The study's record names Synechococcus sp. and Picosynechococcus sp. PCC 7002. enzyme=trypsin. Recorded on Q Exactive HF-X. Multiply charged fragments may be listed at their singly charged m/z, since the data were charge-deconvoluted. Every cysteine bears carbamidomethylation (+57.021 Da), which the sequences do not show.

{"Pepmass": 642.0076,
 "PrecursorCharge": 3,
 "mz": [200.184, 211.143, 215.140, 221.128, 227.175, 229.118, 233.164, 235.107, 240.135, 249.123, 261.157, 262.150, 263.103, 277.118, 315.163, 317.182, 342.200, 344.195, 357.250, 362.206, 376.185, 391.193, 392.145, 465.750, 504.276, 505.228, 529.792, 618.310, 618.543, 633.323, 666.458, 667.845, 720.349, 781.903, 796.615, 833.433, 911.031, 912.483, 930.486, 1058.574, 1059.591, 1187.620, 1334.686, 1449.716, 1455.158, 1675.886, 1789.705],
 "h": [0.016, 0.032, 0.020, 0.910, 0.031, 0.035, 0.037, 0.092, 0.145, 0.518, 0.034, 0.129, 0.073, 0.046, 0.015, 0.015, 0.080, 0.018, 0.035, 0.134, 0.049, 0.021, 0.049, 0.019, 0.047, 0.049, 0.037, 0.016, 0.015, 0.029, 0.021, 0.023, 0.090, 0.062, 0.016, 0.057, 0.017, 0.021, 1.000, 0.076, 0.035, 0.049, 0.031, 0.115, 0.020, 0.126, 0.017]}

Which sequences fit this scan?
* TFLLDFEKPLSELESR	99%

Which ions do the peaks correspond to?
- y(8), 930.49
- a(2), 221.13
- b(2), 249.12
- b(3), 362.21
- y(2), 262.15
- y(14), 1675.89
- y(12), 1449.72
- DF-CO internal, 235.11
- y(6), 720.35
- LLD internal, 342.20
- y(9), 1058.57
- DF internal, 263.10
- y(13)²⁺, 781.90
- y(7), 833.43
- LDFE internal, 505.23
- DFE internal, 392.15
- LDF internal, 376.19
- y(10), 1187.62
- y(4), 504.28
- FE internal, 277.12
- FL-CO internal, 233.16
- y(9)²⁺, 529.79
- LD internal, 229.12
- FL internal, 261.16
- PL internal, 211.14
- y(11), 1334.69
- LL internal, 227.18
- y(5), 633.32
- y(11)²⁺, 667.85
- y(8)-H2O, 912.48
- y(3), 391.19
- y(8)²⁺, 465.75
- b(3)-H2O, 344.20

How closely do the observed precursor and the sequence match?
Computed m/z 642.0069, giving +1.1 ppm error.

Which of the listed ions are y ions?
y2, y3, y4, y5, y6, y7, y8, y9, y10, y11, y12, y13 and y14.

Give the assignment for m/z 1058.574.
m/z 1058.574 is assigned as y(9), that is, the last 9 residues (KPLSELESR), charge 1+.

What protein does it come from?
Acetyl-coenzyme A carboxylase carboxyl transferase subunit alpha (accA, B1XK66, Picosynechococcus sp.), residues 8 to 23.